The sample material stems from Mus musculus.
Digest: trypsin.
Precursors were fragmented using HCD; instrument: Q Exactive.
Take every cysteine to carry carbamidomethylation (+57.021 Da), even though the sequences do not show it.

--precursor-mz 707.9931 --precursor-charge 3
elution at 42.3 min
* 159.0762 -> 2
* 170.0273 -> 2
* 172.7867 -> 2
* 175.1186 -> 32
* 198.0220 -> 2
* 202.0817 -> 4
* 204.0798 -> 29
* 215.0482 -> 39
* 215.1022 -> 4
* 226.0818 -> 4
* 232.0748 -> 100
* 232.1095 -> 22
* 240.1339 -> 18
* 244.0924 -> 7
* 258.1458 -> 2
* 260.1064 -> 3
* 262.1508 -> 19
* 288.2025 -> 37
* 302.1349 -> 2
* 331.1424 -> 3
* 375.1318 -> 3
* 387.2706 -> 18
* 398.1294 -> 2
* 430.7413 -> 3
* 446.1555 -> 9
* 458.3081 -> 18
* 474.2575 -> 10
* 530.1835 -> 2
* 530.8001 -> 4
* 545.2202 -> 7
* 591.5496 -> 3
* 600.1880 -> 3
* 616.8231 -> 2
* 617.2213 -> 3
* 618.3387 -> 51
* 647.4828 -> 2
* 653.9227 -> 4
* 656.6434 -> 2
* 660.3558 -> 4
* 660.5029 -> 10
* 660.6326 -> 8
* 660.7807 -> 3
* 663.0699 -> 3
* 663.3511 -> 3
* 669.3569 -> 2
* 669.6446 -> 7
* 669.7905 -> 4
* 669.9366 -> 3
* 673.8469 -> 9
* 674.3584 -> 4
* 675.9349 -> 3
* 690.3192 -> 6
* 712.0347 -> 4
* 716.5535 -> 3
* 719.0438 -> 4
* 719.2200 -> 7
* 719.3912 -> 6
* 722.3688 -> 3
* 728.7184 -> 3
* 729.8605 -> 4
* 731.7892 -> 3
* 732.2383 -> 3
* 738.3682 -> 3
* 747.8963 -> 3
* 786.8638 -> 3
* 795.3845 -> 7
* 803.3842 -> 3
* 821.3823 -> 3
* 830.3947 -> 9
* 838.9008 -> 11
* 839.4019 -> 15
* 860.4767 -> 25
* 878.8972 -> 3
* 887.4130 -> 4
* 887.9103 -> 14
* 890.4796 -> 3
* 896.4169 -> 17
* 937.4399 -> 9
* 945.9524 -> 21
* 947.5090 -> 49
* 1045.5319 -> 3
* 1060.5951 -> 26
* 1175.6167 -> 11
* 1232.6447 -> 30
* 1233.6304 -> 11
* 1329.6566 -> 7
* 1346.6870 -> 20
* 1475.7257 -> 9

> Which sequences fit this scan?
{"ACVDSNENGDLSK[GG]CAVLR": "99%"}

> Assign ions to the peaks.
175.12 = y1 +R, 288.20 = y2 +L, 387.27 = y3 +V, 458.31 = y4 +A, 618.34 = y5 +C, 860.48 = y6 +K[GG], 430.74 = y6++, 947.51 = y7 +S, 474.26 = y7++, 1060.60 = y8 +L, 530.80 = y8++, 1175.62 = y9 +D, 1232.64 = y10 +G, 616.82 = y10++, 1346.69 = y11 +N, 673.85 = y11++, 1475.73 = y12 +E, 738.37 = y12++, 795.38 = y13++ +N, 838.90 = y14++ +S, 896.42 = y15++ +D, 945.95 = y16++ +V, 232.07 = b2 +AC, 331.14 = b3 +V, 1329.66 = y11-NH3, 729.86 = y12-NH3++, 830.39 = y14-NH3++, 887.41 = y15-H2O++, 887.91 = y15-NH3++, 937.44 = y16-NH3++, 204.08 = a2, 202.08 = internal SN, 215.10 = internal VD, 226.08 = internal NE-H2O, 232.11 = internal CV-CO, 244.09 = internal NE, 260.11 = internal CV, 302.13 = internal VDS, 375.13 = internal CVD, 839.40 = y14++ isotope

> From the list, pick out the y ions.
y1, y2, y3, y4, y5, y6, y7, y8, y9, y10, y11, y12, y13, y14, y15 and y16.

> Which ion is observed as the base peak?
m/z 232.0748 is labelled b2, which refers to the first 2 residues (AC), charge 1+.

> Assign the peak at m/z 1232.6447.
m/z 1232.6447, ion y10, the last 10 residues (GDLSKCAVLR), charge 1+.